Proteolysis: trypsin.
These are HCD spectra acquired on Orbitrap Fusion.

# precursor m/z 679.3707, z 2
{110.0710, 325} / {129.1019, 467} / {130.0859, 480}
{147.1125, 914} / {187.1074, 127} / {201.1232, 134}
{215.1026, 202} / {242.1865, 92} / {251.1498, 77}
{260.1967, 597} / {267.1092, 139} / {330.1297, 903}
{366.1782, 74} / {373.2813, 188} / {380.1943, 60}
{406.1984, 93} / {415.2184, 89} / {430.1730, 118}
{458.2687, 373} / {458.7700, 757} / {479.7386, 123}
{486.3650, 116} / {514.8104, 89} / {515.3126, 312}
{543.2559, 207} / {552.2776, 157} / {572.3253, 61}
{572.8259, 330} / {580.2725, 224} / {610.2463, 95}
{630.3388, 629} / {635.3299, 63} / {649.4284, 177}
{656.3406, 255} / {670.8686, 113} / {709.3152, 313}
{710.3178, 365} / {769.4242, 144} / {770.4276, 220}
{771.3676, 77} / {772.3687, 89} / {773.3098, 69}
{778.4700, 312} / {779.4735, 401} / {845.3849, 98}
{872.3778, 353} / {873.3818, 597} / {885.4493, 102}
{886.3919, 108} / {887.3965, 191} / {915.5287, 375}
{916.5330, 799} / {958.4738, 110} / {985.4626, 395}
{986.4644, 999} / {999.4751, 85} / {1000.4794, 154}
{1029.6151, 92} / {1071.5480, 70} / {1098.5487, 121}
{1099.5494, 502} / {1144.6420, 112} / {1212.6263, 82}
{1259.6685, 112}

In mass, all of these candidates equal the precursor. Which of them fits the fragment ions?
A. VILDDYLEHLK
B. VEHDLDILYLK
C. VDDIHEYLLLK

Final answer: C, VDDIHEYLLLK. For the b and y ions, the match counts are 3 for A, 6 for B and 17 for C.

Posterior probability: 0.99
Peak annotations: 147.1125 y(1); 260.1967 y(2); 373.2813 y(3); 486.3650 y(4); 649.4284 y(5); 778.4700 y(6); 915.5287 y(7); 458.2687 y(7) 2+; 514.8104 y(8) 2+; 572.3253 y(9) 2+; 215.1026 b(2); 330.1297 b(3); 580.2725 b(5); 709.3152 b(6); 872.3778 b(7); 985.4626 b(8); 1098.5487 b(9); 129.1019 y(1)-H2O; 130.0859 y(1)-NH3; 242.1865 y(2)-H2O; 187.1074 a(2); 552.2776 a(5); 251.1498 int IH; 267.1092 int HE; 366.1782 int DIH; 380.1943 int IHE; 406.1984 int EYL; 430.1730 int HEY; 543.2559 int IHEY; 110.0710 imm(H)